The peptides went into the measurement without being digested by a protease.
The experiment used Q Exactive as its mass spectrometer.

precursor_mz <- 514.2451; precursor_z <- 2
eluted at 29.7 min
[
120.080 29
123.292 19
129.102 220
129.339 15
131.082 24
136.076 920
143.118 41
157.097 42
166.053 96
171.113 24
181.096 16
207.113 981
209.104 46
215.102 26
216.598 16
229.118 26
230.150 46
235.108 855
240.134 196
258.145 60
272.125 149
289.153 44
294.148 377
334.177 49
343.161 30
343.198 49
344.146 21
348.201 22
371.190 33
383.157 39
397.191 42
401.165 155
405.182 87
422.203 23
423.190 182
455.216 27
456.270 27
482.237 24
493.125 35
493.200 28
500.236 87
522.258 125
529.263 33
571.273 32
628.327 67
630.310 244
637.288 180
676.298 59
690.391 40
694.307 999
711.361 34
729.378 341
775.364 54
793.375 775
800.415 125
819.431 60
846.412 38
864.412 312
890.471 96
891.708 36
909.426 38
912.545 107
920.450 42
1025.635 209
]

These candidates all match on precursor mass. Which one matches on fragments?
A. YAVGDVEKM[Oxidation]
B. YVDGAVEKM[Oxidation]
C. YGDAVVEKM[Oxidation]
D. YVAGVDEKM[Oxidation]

Answer: A

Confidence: 99%
Peak identities: 129.102 [VG-CO internal] | 136.076 [Y immonium] | 143.118 [AV-CO internal] | 157.097 [VG internal] | 166.053 [y1] | 171.113 [AV internal] | 207.113 [a2] | 215.102 [DV internal] | 229.118 [VE internal] | 230.150 [y2-CH4SO] | 235.108 [b2] | 240.134 [EK-H2O internal] | 258.145 [EK internal] | 272.125 [VGD internal] | 294.148 [y2] | 334.177 [b3] | 343.161 [AVGD internal] | 344.146 [DVE internal] | 371.190 [VGDV internal] | 397.191 [y7++] | 401.165 [GDVE internal] | 405.182 [y3-H2O] | 423.190 [y3] | 522.258 [y4] | 630.310 [y6-CH4SO] | 637.288 [y5] | 676.298 [y6-H2O] | 694.307 [y6] | 729.378 [y7-CH4SO] | 775.364 [y7-H2O] | 793.375 [y7] | 800.415 [y8-CH4SO] | 864.412 [y8]